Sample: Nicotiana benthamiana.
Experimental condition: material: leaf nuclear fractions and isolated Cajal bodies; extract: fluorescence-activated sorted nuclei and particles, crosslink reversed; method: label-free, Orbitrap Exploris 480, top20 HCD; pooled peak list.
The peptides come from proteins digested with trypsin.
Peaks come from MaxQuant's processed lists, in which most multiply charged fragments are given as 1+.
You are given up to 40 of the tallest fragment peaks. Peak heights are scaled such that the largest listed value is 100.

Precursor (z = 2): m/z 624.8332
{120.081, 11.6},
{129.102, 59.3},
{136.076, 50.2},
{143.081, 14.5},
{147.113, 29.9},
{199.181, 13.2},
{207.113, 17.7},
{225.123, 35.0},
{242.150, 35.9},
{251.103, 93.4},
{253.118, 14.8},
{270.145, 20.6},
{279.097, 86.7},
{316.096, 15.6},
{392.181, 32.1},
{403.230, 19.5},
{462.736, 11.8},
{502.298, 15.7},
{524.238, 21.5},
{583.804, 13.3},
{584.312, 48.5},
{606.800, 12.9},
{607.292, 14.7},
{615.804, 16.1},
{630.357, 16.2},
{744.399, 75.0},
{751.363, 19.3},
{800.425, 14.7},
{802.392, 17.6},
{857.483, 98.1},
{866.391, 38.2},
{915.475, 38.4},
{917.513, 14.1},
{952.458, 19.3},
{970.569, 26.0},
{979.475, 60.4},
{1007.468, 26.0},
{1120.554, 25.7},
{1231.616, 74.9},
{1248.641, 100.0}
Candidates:
#1 DYILNQVNAAK	confident
PTMs: none
Calculated mass: 1247.6510 Da
Identified fragments: 857.483 is y8, 251.103 is a2, 279.097 is b2, 744.399 is y7, 129.102 is y1-H2O, 136.076 is imm. Y, 392.181 is b3, 147.113 is y1, 970.569 is y9, 403.230 is y4, 630.357 is y6, 502.298 is y5